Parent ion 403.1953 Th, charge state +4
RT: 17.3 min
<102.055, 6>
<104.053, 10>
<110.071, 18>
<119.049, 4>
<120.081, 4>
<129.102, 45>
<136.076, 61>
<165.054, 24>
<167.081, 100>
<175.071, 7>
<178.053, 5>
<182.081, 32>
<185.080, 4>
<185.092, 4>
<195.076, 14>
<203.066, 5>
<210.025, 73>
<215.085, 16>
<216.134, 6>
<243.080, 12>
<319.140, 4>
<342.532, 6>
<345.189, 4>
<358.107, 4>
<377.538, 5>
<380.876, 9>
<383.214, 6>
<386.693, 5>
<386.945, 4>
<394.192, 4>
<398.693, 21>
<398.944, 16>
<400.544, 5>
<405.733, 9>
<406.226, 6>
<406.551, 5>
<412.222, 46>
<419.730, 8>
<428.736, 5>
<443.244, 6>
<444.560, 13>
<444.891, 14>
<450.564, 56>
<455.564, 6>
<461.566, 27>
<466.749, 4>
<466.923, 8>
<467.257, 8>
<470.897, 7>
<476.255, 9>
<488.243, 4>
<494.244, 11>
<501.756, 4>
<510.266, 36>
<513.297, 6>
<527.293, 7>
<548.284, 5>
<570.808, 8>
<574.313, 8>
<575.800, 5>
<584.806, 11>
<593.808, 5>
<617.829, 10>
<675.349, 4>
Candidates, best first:
1) EMDSKSKDRITHY: high
PTMs: none | Formula: C67H108N20O24S | Intensity explained: 44% | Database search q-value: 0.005 | Source protein: Phytanoyl-CoA hydroxylase-interacting protein-like (PHYHIPL, Q96FC7) | Precursor neutral mass: 1608.752 Da | Residues the ladder does not order: K7-D8, R9-T11
What each peak is:
- 102.055: a1
- 104.053: immonium M
- 110.071: immonium H
- 136.076: immonium Y
- 175.071: int(DS-CO)
- 182.081: y1
- 203.066: int(DS)
- 216.134: int(SK)
- 243.080: b2-H2O
- 319.140: y2
- 345.189: y5²⁺
- 358.107: b3-H2O
- 383.214: y9³⁺
- 394.192: y6-NH3²⁺
- 398.693: prec-H2O⁴⁺
- 398.944: prec-H2O⁴⁺+i
- 412.222: y10³⁺
- 450.564: y11³⁺
- 466.749: y7²⁺
- 494.244: y12³⁺
- 501.756: y8-NH3²⁺
- 510.266: y8²⁺
- 574.313: y9²⁺
- 617.829: y10²⁺
- 675.349: y11²⁺

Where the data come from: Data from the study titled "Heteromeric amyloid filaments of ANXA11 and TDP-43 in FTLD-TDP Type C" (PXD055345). Biological source: Homo sapiens. Conditions of this sample: material: prefrontal cortex, sarkosyl-insoluble filament extract; clinical group: FTLD-TDP type C; extract: sarkosyl-insoluble, chymotrypsin digest; fraction: 1. The digest was prepared with chymotrypsin. MS2 spectra: HCD, acquired on Q Exactive Plus.